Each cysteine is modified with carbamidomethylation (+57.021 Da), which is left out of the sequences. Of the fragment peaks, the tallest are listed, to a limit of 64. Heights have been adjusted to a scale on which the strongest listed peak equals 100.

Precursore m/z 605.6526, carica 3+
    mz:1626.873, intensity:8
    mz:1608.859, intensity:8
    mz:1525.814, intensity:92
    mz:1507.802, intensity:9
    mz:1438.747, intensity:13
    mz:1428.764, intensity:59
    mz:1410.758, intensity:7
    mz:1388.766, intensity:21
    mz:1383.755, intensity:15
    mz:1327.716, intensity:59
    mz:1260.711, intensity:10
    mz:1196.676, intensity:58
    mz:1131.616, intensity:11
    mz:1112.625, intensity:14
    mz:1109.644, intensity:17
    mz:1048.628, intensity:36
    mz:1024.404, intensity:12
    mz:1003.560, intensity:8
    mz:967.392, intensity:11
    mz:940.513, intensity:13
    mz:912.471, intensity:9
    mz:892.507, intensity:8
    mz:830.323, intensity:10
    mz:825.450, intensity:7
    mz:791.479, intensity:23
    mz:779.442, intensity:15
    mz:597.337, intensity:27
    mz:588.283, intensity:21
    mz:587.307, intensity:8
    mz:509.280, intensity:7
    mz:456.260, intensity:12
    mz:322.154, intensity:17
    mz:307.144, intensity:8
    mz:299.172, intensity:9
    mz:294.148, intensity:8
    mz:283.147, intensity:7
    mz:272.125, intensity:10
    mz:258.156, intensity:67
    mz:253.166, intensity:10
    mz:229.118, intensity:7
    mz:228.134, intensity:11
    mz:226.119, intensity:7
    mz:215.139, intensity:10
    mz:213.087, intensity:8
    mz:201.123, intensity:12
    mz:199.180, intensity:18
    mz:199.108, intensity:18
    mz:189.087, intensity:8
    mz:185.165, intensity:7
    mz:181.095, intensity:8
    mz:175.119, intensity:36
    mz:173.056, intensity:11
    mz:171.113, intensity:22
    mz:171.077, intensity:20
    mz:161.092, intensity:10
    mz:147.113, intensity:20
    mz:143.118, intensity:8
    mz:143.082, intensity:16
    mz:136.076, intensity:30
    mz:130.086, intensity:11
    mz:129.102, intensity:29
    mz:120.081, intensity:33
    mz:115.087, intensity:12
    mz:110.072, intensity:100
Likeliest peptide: TSTPTMSSISLPRPPSR
Match confidence: firm
Could also be: none found
Mods: none
Elemental formula: C76H131N23O26S
Calculated mass: 1813.9356 Da
Mass error: +0.2 ppm
Backbone bonds with an ion: 8 of 16
Fragment matches: 175.119 -> y1 | 456.260 -> y4 | 1109.644 -> y10 | 1196.676 -> y11 | 1327.716 -> y12 | 1428.764 -> y13 | 1525.814 -> y14 | 509.280 -> y14 3+ | 1626.873 -> y15 | 189.087 -> b2 | 892.507 -> y8-NH3 | 1410.758 -> y13-H2O | 1507.802 -> y14-H2O | 1608.859 -> y15-H2O | 171.077 -> b2-H2O | 272.125 -> b3-H2O | 1438.747 -> b14-H2O | 161.092 -> a2

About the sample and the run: The study's record names Spodoptera frugiperda and Trichoplusia ni. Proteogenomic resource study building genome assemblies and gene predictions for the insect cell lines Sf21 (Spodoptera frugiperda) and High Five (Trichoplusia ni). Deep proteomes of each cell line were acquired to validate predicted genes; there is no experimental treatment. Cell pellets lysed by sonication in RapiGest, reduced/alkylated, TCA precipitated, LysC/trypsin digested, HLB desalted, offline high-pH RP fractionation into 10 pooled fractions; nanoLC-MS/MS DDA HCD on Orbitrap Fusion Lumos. The digestion used trypsin. Multiply charged fragments may be listed at their singly charged m/z, since the data were charge-deconvoluted.